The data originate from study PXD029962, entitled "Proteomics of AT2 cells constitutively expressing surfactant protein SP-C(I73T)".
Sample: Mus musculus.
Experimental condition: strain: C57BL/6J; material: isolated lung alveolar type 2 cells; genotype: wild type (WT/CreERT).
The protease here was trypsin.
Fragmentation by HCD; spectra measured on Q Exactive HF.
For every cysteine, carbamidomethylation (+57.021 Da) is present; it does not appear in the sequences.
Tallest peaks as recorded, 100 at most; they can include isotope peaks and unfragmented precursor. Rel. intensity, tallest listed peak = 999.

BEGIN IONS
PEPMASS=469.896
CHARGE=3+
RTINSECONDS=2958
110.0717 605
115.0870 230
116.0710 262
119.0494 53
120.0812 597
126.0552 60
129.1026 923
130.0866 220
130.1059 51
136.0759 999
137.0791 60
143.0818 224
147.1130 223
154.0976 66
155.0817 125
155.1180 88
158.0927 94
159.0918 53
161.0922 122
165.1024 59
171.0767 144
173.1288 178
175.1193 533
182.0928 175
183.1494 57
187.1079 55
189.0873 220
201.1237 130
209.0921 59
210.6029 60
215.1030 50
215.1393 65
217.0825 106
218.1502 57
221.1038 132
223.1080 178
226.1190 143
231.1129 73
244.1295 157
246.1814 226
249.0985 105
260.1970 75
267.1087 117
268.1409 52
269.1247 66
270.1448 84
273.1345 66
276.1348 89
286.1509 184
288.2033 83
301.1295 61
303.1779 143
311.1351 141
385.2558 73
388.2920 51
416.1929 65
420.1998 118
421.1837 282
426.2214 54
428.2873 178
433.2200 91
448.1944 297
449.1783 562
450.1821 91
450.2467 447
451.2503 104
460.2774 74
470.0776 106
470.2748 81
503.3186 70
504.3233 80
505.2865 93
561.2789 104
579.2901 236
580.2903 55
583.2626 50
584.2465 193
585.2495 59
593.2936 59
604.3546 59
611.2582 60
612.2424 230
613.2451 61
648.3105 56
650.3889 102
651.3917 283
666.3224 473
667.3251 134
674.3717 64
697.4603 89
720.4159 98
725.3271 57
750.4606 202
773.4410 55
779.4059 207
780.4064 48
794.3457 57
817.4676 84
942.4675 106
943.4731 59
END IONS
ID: QAEHYLSEFQR [near certain]
Elemental formula: C62H90N18O20
Theoretical neutral mass: 1406.6579 Da
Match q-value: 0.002
Protein: Centrosomal protein of 128 kDa (Cep128, Q8BI22)
Measured neutral mass: 1406.666 Da
Order taken from the database: Q1-H4
Peaks accounted for: Imm-H 110.0717, Imm-F 120.0812, Imm-Y 136.0759, Imm-Y isotope 137.0791, y1-NH3 158.0927, LS-CO internal 173.1288, y1 175.1193, b2-H2O 182.0928, SE-CO internal 189.0873, LS internal 201.1237, SE internal 217.0825, EH-H2O internal 249.0985, EH internal 267.1087, HY-CO internal 273.1345, FQ internal 276.1348, y2-NH3 286.1509, HY internal 301.1295, y2 303.1779, b3-H2O 311.1351, y3-NH3 433.2200, b4-H2O 448.1944, b4-NH3 449.1783, b4-NH3 isotope 450.1821, y3 450.2467, y3 isotope 451.2503, y4-H2O 561.2789, y4 579.2901, y4 isotope 580.2903, b5-H2O 611.2582, b5-NH3 612.2424, b5-NH3 isotope 613.2451, y5-H2O 648.3105, y5 666.3224, y5 isotope 667.3251, b6-NH3 725.3271, y6 779.4059, y6 isotope 780.4064, y7 942.4675, y7 isotope 943.4731